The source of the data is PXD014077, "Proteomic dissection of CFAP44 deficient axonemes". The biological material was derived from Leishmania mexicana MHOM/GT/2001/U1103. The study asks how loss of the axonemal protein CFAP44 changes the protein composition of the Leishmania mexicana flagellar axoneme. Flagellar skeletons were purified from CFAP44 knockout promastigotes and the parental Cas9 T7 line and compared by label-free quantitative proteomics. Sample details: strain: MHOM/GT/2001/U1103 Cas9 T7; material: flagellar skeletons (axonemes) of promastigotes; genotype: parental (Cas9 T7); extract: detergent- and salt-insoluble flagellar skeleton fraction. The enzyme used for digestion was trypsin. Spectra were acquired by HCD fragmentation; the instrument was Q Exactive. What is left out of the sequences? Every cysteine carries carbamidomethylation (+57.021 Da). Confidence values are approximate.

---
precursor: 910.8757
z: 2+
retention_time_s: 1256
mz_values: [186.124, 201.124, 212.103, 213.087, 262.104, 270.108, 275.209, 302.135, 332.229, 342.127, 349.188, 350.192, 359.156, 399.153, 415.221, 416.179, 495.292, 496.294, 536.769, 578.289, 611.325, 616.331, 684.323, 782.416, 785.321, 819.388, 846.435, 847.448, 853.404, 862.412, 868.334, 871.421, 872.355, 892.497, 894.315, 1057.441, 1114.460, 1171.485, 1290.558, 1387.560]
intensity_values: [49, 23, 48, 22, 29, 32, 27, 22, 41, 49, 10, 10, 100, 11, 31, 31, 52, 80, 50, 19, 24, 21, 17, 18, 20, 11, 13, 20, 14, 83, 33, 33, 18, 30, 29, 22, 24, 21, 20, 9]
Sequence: SSNNASSHSNAGGFSGPNE - 0.90
Modified residues: none; Formula: C71H105N25O32; Theoretical neutral mass: 1819.7357 Da; Precursor mass error: +0.6 ppm; Bonds covered: 8 of 18; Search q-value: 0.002; Protein: MIF4G domain-containing protein (LMXM_36_6060, E9AU41); Protein's organism: Leishmania mexicana; Neutral mass: 1819.737 Da; Cleavage: one end was not made by the enzyme; Residues whose order the peaks leave open: S1-H8, N10-A11, F14-S15, N18-E19
Interpreted peaks: 359.156 (y3) | 342.127 (y3-17) | 416.179 (y4) | 262.104 (y2) | 1114.460 (b12) | 1057.441 (b11) | 1171.485 (b13) | 785.321 (b8) | 872.355 (b9) | 399.153 (y4-17) | 1387.560 (b15-18)